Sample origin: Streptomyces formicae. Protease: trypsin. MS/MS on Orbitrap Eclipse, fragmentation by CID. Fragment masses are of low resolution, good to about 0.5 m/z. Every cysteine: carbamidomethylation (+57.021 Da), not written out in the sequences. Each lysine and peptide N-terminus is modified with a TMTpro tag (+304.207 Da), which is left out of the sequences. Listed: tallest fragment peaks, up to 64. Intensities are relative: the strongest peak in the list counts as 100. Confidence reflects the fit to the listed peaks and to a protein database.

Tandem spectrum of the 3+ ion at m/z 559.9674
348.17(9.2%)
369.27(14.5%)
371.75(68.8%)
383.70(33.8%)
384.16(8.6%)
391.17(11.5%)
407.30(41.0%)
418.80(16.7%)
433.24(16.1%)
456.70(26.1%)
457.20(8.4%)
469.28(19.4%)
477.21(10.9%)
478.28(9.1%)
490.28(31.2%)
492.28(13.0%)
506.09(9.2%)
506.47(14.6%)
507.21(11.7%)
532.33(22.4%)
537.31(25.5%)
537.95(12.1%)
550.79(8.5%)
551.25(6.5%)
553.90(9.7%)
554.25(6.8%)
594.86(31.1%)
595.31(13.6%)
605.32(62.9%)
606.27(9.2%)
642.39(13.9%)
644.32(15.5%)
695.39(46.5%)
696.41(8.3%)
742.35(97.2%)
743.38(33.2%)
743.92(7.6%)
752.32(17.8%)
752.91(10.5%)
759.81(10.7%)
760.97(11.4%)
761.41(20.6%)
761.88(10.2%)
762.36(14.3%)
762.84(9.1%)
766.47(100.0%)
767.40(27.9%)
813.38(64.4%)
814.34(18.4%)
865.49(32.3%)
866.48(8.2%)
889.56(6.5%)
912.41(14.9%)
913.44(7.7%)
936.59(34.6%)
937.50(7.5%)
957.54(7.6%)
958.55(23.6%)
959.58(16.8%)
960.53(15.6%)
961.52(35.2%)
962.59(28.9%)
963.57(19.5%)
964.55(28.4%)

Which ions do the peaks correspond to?
mz,ion
391.17,y3 +SER
490.28,y4 +V
605.32,y5 +D
742.35,y6 +H
371.75,y6++
813.38,y7 +A
407.30,y7++
912.41,y8 +V
456.70,y8++
492.28,y9++ +A
532.33,b3 +VAG
695.39,b4 +Y
766.47,b5 +A
865.49,b6 +V
433.24,b6++
936.59,b7 +A
537.31,b8++ +H
594.86,b9++ +D
644.32,b10++ +V
752.32,b12++ +SE
554.25,p-H2O+++
606.27,y5 isotope
696.41,b4 isotope
743.38,y6 isotope
767.40,b5 isotope
814.34,y7 isotope
866.48,b6 isotope
913.44,y8 isotope
937.50,b7 isotope

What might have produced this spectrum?
VAGYAVAHDVSER
Certainty: almost certain
Alternatives: -

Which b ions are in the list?
b3, b4, b5, b6, b7, b8, b9, b10 and b12.

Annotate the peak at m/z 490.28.
The peak at m/z 490.28 belongs to y4, i.e. the last 4 residues (VSER), charge 1+.

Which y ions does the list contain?
y3, y4, y5, y6, y7, y8 and y9.

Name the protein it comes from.
Fumarylacetoacetate hydrolase family protein (J4032_31300, A0ABY3X012), residues 152 to 164 (shared; other genes: 1).